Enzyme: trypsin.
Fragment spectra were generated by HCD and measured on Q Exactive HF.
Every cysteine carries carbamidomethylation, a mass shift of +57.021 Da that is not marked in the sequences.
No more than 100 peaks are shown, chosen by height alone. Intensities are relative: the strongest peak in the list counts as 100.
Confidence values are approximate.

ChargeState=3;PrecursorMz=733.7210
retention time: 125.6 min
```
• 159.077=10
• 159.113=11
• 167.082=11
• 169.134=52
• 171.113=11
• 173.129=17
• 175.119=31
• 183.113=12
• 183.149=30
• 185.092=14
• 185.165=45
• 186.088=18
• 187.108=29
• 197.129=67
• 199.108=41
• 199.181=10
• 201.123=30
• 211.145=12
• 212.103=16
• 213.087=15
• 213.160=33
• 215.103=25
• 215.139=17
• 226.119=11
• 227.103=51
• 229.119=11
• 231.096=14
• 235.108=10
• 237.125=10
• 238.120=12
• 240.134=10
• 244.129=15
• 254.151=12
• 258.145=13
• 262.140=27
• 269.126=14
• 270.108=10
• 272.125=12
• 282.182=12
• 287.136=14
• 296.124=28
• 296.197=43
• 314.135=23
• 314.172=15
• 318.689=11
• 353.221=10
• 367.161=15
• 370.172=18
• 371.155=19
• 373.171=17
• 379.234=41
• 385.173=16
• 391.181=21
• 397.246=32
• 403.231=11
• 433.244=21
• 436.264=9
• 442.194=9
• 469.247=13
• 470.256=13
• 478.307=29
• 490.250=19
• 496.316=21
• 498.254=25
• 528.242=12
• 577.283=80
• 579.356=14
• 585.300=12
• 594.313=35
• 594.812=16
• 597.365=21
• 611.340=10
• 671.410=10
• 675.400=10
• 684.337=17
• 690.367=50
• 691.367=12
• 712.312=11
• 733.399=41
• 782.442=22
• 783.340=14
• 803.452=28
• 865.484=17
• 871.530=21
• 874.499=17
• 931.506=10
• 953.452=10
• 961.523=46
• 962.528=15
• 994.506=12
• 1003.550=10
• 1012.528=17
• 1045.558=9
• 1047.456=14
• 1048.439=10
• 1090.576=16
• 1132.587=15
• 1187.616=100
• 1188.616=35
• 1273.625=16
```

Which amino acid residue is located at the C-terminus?
K (lysine).

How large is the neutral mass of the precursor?
Multiplying (m/z − 1.00728) by 3 gives a neutral mass of 2198.141 Da.

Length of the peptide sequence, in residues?
Peptide length = 21 residues.

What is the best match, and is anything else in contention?
PVVTVTGQTEPESALISVEDK - 0.99

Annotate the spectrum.
262.140 [y2], 391.181 [y3], 490.250 [y4], 577.283 [y5], 690.367 [y6], 803.452 [y7], 874.499 [y8], 961.523 [y9], 1090.576 [y10], 1187.616 [y11], 594.313 [y11^2], 197.129 [b2], 296.197 [b3], 397.246 [b4], 496.316 [b5], 597.365 [b6], 782.442 [b8], 1012.528 [b10], 244.129 [y2-H2O], 373.171 [y3-H2O], 585.300 [y11-H2O^2], 379.234 [b4-H2O], 478.307 [b5-H2O], 579.356 [b6-H2O], 865.484 [b9-H2O], 169.134 [a2], 159.077 [internal-TG], 159.113 [internal-SV-CO], 173.129 [internal-VT-CO], 183.113 [internal-VT-H2O], 186.088 [internal-GQ], 187.108 [internal-SV], 199.108 [internal-EP-CO], 201.123 [internal-VT], 213.087 [internal-TE-H2O], 227.103 [internal-EP], 229.119 [internal-VE], 231.096 [internal-TE], 240.134 [internal-VTG-H2O], 258.145 [internal-VTG], 269.126 [internal-TGQ-H2O], 287.136 [internal-TGQ], 296.124 [internal-PES-H2O], 314.135 [internal-PES], 385.173 [internal-PESA], 498.254 [internal-PESAL], 611.340 [internal-PESALI], 594.812 [y11^2 isotope], 691.367 [y6 isotope], 962.528 [y9 isotope], 1188.616 [y11 isotope]

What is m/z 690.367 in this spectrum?
The ion at m/z 690.367 is y6, corresponding to the last 6 residues (ISVEDK), charge 1+.